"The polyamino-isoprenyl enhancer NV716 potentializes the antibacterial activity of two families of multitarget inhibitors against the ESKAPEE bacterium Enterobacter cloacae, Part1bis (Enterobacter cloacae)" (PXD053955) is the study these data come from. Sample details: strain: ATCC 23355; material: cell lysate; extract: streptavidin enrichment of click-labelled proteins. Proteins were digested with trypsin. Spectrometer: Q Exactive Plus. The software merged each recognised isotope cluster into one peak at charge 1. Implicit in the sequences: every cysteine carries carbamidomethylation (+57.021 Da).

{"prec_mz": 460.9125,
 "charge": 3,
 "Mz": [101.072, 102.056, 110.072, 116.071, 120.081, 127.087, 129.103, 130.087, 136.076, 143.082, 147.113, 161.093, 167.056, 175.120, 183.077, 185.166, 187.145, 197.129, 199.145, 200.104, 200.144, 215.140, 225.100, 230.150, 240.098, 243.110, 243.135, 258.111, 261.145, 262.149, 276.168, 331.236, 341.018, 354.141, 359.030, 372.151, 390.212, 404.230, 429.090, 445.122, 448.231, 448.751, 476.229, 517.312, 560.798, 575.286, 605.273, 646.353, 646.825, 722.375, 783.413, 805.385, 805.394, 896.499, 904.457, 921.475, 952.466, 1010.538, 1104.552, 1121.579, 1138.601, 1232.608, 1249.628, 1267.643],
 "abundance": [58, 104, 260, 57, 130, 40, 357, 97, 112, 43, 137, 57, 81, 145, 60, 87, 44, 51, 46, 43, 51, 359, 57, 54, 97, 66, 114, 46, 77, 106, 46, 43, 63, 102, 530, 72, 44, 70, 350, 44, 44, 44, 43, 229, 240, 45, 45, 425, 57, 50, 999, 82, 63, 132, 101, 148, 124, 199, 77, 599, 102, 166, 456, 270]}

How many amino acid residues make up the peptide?
Number of residues: 11.

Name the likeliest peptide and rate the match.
{"LEQNIHELQTR": "very high, 99%"}

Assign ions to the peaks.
{"783.413": "y6", "1121.579": "y9-NH3", "1249.628": "y10-H2O", "646.353": "y5", "215.140": "a2", "1267.643": "y10", "110.072": "immonium H", "560.798": "y9-H2O²⁺", "517.312": "y4", "1010.538": "y8", "175.120": "y1", "896.499": "y7", "243.135": "b2", "102.056": "immonium E", "1138.601": "y9", "354.141": "internal EQN-H2O", "240.098": "internal EQ-H2O", "372.151": "internal EQN", "404.230": "y3", "243.110": "internal QN", "101.072": "immonium Q", "276.168": "y2", "258.111": "internal EQ", "448.751": "y7²⁺"}

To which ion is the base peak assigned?
Ion y6 is the peak at m/z 783.413: the last 6 residues (HELQTR), charge 1+.